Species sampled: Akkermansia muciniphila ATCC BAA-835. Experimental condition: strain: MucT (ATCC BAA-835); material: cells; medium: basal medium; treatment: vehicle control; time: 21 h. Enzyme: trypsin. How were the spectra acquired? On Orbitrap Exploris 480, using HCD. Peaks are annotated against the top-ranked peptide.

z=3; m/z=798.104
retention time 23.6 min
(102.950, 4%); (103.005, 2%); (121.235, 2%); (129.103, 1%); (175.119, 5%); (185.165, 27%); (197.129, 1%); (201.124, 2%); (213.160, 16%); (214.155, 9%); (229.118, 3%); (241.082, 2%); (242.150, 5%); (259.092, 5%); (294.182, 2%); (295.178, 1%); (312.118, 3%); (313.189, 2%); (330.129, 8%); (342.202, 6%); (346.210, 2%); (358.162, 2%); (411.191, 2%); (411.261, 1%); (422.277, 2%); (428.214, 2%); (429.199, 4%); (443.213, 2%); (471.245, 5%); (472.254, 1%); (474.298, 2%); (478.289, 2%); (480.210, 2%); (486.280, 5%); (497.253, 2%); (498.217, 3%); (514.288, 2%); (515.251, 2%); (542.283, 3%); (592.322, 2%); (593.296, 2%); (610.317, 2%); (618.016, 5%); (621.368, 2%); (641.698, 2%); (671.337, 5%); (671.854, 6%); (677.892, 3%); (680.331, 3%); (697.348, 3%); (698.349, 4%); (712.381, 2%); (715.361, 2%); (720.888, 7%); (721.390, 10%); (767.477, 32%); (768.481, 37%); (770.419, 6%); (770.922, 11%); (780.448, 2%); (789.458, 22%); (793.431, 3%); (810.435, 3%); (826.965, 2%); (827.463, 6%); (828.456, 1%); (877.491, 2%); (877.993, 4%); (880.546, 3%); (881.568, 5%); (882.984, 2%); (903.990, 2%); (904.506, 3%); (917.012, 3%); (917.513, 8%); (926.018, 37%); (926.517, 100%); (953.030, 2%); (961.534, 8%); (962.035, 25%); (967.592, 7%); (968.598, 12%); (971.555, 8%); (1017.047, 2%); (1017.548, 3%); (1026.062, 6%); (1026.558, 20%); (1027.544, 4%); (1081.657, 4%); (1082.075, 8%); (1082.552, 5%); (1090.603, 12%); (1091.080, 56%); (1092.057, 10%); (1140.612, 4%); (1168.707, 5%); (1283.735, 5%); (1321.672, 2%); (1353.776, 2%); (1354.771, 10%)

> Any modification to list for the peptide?
Nope.

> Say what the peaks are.
175.119 y1 +R, 478.289 y3 +FR, 971.555 y7, 486.280 y7^2, 592.322 y9^2 +PD, 720.888 y12^2 +VGT, 770.419 y13^2 +V, 826.965 y14^2 +L, 877.491 y15^2 +T, 926.018 y16^2 +P, 961.534 y17^2 +A, 1026.062 y18^2 +E, 213.160 b2 +LV, 342.202 b3 +E, 471.245 b4 +E, 542.283 b5 +A, 712.381 y12-17^2, 917.012 y16-18^2, 953.030 y17-17^2, 1017.047 y18-18^2, 1017.548 y18-17^2, 1082.075 y19-17^2, 185.165 a2, 514.288 a5, 312.118 internal-EEA-18, 330.129 internal-EEA, 358.162 internal-VEE, 411.261 internal-PTLV, 429.199 internal-VEEA, 721.390 y12^2 isotope

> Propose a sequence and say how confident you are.
LVEEAPTLVVGTPDHVKEFRR - 99%
Looks chimeric with: QIADSLSIPPVKAGAK, 2+, precursor 797.96. Ions: 242.150 b2, 313.189 b3, 346.210 y4, 428.214 b4, 715.361 b7, 767.477 y8, 967.592 y10, 1353.776 y14